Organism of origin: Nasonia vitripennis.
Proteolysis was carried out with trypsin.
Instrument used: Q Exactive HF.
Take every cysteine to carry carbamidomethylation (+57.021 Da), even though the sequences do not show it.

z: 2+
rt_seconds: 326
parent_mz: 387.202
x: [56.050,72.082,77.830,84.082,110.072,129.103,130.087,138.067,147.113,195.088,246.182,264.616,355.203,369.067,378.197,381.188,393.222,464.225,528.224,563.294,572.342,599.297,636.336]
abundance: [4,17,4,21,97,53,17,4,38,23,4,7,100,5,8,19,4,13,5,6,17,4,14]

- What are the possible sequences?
  HGSVM(ox)VK (confidence 99%)

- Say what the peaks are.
  355.203: parent-CH4SO^2, 110.072: imm(H), 129.103: y1-H2O, 147.113: y1, 195.088: b2, 84.082: imm(K-NH3), 381.188: b4, 130.087: y1-NH3, 572.342: y6-CH4SO, 72.082: imm(V), 636.336: y6, 464.225: b5-CH4SO, 378.197: parent-H2O^2, 264.616: b5^2, 563.294: b6-CH4SO, 528.224: b5, 246.182: y2, 393.222: y3

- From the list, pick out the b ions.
  b2, b4 and b5.

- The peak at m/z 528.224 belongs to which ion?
  The annotation at m/z 528.224 is b5, which stands for the first 5 residues (HGSVM), charge 1+.